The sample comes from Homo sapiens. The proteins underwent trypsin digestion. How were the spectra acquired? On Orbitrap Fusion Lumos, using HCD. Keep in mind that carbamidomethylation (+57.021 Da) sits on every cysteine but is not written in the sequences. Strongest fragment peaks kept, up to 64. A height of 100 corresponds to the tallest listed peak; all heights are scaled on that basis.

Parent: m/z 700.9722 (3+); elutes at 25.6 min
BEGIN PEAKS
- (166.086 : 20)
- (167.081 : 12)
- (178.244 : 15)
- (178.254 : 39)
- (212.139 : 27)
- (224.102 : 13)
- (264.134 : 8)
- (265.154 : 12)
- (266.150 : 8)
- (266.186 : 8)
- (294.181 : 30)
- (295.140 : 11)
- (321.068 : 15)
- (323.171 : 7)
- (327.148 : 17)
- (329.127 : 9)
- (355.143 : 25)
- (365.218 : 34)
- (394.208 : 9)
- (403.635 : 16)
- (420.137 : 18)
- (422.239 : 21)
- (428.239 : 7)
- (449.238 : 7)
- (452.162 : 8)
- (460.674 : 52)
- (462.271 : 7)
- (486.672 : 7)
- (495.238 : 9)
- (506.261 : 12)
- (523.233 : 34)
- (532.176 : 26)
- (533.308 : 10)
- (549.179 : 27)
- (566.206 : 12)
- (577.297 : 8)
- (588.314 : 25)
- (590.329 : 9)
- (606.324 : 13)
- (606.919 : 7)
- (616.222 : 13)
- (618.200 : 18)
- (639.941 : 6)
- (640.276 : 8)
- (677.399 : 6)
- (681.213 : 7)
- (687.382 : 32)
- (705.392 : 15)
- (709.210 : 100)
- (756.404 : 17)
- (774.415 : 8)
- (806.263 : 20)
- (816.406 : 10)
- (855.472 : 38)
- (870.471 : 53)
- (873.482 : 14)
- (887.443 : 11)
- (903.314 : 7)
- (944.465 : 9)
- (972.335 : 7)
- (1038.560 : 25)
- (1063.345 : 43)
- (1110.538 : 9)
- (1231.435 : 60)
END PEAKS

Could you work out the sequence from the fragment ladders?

Precursor: m/z 700.9722; charge: 3+; neutral mass: 2099.895 Da.

y ions: C-terminus first, starting mass water plus a proton (19.018):
y1 166.086: +147.068 = F
y2 265.154: +99.068 = V
y4 449.238: +184.084 = tentatively P + S, order unknown
y5 506.261: +57.023 = G
y6 577.297: +71.036 = A
y(n) 870.471: +293.174 = tentatively H + R, order unknown
y(n) 1038.560: +168.089 = tentatively A + P, order unknown
The last y ion falls 1062.34 short of MH+, which corresponds to a gap that this step does not resolve

b series, reading in from the N-terminus, initial value a proton (1.007):
b2 321.068: +320.061 = maybe C(+57.02) + C(+57.02)
b3 420.137: +99.069 = V
b4 549.179: +129.042 = E
b5 709.210: +160.031 = C(+57.02)
b6 806.263: +97.053 = P
b7 903.314: +97.051 = P
b8 1063.345: +160.031 = C(+57.02)
b10 1231.435: +168.090 = tentatively A + P, order unknown

These singly charged ions give only part of the sequence: [320.061]VECPPC[168.090][293.174]AG[184.084]VF.

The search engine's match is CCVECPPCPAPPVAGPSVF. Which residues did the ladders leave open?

320.061 = C(+57.02)C(+57.02) (calculated 320.061)
168.090 = PA (calculated 168.090)
293.174 = PPV (calculated 293.174)
184.084 = PS (calculated 184.085)
Calculated mass 2099.894 Da; observed 2099.895 Da.

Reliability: 99%
Interpreted peaks:
166.086 y1
265.154 y2
449.238 y4
506.261 y5
577.297 y6
870.471 y9
1038.560 y11
321.068 b2
420.137 b3
549.179 b4
709.210 b5
806.263 b6
903.314 b7
1063.345 b8
1231.435 b10
681.213 a5
266.150 int. PAP
294.181 int. PPV
329.127 int. CPA
355.143 int. CPP
365.218 int. APPV
422.239 int. PPVAG
462.271 int. PAPPV
523.233 int. PPCPA
533.308 int. PAPPVA